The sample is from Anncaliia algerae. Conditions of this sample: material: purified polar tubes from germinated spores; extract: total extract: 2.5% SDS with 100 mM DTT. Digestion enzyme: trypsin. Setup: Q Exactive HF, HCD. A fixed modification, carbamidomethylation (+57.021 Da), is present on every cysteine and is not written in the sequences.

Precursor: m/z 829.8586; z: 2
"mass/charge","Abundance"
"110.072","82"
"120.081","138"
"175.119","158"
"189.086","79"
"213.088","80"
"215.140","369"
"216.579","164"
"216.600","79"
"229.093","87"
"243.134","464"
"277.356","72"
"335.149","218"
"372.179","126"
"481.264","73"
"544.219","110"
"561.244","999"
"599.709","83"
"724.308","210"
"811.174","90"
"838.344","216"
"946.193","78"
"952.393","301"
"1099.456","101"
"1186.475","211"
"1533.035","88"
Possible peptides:
* LEETSFNNYPECR, probability 99%
Cleavages seen: 10 of 12; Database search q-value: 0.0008; From protein: Phosphatidylinositol transfer protein N-terminal domain-containing protein (H312_00779, A0A059F420); Position in protein: 83-95; Taxon: Anncaliia algerae
Explained peaks: y1 = 175.119; y2 = 335.149; y4 = 561.244; y5 = 724.308; y6 = 838.344; y7 = 952.393; y8 = 1099.456; y9 = 1186.475; b2 = 243.134; b3 = 372.179; y4-NH3 = 544.219; a2 = 215.140; TS internal = 189.086; NN internal = 229.093; imm(F) = 120.081